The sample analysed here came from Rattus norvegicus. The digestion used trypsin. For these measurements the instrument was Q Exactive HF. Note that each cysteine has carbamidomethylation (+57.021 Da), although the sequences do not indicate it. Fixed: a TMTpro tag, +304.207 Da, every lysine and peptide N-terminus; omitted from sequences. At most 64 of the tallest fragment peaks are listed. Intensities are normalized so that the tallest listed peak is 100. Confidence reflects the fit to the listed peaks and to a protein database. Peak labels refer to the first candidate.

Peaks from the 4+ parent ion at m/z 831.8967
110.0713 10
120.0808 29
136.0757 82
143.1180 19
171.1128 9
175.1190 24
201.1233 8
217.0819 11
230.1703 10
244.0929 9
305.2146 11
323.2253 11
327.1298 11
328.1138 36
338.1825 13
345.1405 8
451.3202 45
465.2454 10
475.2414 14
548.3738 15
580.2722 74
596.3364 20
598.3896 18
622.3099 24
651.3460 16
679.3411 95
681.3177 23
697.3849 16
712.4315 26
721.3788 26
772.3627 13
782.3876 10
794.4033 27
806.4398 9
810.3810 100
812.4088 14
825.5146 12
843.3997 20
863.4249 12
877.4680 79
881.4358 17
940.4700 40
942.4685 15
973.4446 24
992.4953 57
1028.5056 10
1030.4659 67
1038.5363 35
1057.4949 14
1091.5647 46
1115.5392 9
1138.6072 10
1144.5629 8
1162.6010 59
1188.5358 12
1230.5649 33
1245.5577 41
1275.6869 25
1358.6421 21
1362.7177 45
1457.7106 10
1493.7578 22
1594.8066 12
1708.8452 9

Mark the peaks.
810.3810 b4, 679.3411 b3, 136.0757 imm. Y, 877.4680 y7, 580.2722 b2, 1030.4659 b6, 1162.6010 y10, 992.4953 y8, 1091.5647 y9, 1362.7177 y12, 120.0808 imm. F, 721.3788 y5, 1275.6869 y11, 973.4446 b5, 622.3099 y4, 175.1190 y1, 1493.7578 y13, 143.1180 int(GI-CO), 651.3460 a3, 475.2414 y3, 338.1825 y2, 1594.8066 y14, 217.0819 int(DT), 327.1298 int(DTQ-H2O), 305.2146 cleaved tag, 110.0713 imm. H, 465.2454 b1, 782.3876 a4, 1708.8452 y15, 171.1128 int(GI), 345.1405 int(DTQ), 201.1233 int(SL)

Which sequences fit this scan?
- CDVMYGIEDTQNTMSLAVDGVVFHYR (near certain)
Probable second peptide in the scan: AGYTDQVVIGMDVAASEFYR, charge 3, m/z 832.75; its peaks: 596.3364 b3, 697.3849 b4, 772.3627 y6, 812.4088 b5, 843.3997 y7, 940.4700 b6, 942.4685 y8, 1057.4949 y9, 1138.6072 b8, 1188.5358 y10, 1245.5577 y11, 1358.6421 y12, 1457.7106 y13